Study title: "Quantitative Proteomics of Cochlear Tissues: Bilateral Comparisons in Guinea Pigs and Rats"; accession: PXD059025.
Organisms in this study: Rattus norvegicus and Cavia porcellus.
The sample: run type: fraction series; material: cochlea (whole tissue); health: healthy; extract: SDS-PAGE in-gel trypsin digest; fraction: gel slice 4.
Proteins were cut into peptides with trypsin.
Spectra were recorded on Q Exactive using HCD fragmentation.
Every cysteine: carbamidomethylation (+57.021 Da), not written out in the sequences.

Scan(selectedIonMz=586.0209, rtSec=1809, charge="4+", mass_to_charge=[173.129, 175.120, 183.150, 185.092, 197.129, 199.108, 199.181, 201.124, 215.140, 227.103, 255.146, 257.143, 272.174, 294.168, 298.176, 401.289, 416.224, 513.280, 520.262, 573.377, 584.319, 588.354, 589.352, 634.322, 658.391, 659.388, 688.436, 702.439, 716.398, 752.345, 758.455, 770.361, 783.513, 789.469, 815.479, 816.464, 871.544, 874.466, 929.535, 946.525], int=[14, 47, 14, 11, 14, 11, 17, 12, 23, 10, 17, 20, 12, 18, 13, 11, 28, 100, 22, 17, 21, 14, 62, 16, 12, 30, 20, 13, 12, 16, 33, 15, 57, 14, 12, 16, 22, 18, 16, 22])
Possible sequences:
* IKHCEFDTFFSQGCAPGSPR (fairly confident)
Mods: only the fixed ones
Chemical formula: C102H149N29O31S2
Calculated monoisotopic mass: 2340.0416 Da
Protein's organism: Cavia porcellus
Order not fixed by the main ion series: I1-C14, G17-S18
Fragment ions:
- 175.120: y1
- 255.146: y2-NH3
- 257.143: y5++
- 272.174: y2
- 416.224: y4
- 513.280: y5
- 584.319: y6
Likely also present: SPILVATAVAAR/2 at m/z 584.86, with b2 185.092, b3 298.176, y7 659.388, y8 758.455, y9 871.544